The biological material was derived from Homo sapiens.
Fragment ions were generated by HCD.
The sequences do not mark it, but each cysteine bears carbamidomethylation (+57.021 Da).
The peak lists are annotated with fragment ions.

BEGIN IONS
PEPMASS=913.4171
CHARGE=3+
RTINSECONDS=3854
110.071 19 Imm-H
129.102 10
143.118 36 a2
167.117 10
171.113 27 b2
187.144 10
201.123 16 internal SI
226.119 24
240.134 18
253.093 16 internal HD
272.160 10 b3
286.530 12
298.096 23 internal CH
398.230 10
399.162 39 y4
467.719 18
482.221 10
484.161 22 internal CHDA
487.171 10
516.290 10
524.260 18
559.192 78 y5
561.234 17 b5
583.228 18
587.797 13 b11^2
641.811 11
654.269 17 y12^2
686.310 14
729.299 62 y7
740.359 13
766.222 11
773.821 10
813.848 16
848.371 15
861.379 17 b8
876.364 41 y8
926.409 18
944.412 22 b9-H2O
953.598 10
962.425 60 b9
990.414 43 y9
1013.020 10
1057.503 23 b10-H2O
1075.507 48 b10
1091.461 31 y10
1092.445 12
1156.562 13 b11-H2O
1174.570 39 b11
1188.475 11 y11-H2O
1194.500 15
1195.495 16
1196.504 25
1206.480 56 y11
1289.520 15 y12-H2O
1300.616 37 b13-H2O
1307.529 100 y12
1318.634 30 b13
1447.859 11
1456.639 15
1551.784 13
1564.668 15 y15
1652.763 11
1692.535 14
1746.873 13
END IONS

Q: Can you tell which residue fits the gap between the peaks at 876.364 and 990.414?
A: They sit 114.050 apart, and that matches asparagine (N) (residue mass 114.043).

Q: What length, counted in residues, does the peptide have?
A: 26 residues in total.

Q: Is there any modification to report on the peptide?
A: Yes, record deamidation on N16.

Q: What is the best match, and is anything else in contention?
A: GLTCEGDKTIVGSITN(deam)TNFGICHDAG [0.95]